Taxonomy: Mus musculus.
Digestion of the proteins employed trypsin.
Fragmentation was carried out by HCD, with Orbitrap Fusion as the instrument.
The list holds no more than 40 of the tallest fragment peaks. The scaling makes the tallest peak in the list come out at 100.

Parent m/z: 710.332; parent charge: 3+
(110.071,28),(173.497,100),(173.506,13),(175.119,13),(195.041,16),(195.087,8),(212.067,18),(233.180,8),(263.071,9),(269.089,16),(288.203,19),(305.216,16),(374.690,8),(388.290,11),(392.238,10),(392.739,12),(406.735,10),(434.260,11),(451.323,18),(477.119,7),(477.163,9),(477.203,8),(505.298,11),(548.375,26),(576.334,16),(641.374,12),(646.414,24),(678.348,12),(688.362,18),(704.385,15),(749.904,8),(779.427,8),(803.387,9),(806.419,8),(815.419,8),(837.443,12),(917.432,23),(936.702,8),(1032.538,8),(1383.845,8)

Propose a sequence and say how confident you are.
[TMTpro]-EAAQM[Oxidation]DM[Oxidation]VNDGVEDLR
Confidence: 99%

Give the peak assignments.
175.119 y_1, 288.203 y_2, 305.216 intact tag, 434.260 b_1, 505.298 b_2, 576.334 b_3, 688.362 y_6, 704.385 b_4, 803.387 y_7, 917.432 y_8

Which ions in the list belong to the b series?
b1, b2, b3 and b4.

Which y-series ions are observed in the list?
y1, y2, y6, y7 and y8.

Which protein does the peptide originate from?
Glutathione S-transferase P 1 (Gstp1, P19157), residues 86 to 101.

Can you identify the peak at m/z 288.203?
m/z 288.203 is identified as y_2, representing the last 2 residues (LR), charge 1+.